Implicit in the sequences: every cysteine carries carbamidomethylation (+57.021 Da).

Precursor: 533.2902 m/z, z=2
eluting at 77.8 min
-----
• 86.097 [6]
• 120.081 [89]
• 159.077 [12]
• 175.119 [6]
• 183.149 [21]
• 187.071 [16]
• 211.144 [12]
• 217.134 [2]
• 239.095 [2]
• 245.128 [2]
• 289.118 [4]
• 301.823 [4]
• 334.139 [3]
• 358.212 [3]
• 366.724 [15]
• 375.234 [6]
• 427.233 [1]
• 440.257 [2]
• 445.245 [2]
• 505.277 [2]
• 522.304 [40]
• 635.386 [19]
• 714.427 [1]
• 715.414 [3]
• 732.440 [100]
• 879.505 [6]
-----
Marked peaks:
175.12	y1+
375.23	y3+
522.30	y4+
635.39	y5+
732.44	y6+
366.72	y6++
879.51	y7+
440.26	y7++
187.07	b2+
334.14	b3+
358.21	y3-NH3+
505.28	y4-NH3+
714.43	y6-H2O+
715.41	y6-NH3+
159.08	a2+
183.15	internal-PI-CO
211.14	internal-PI
217.13	internal-FP-CO
245.13	internal-FP
445.25	internal-PIFS
86.10	imm L/I
120.08	imm F
Candidates:
* DAFPIFSIR: very strong, 99%
Modifications: none | Elemental formula: C51H76N12O13 | From protein: LEC14B protein (SMACR_09060, A0A8S9A7W0) | Position in protein: 368-376 | Order not fixed by the main ion series: D1-A2, S7-I8

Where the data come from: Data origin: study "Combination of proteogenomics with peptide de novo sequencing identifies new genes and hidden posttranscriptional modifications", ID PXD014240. The origin of the sample is Sordaria macrospora. Experimental condition: strain: R19027 (wild type); genotype: wild type; genome: PRJNA391581; material: mycelium; time: 7 days; medium: BMM liquid medium; method: trypsin digestion, pH 8. Proteolytic enzyme: trypsin.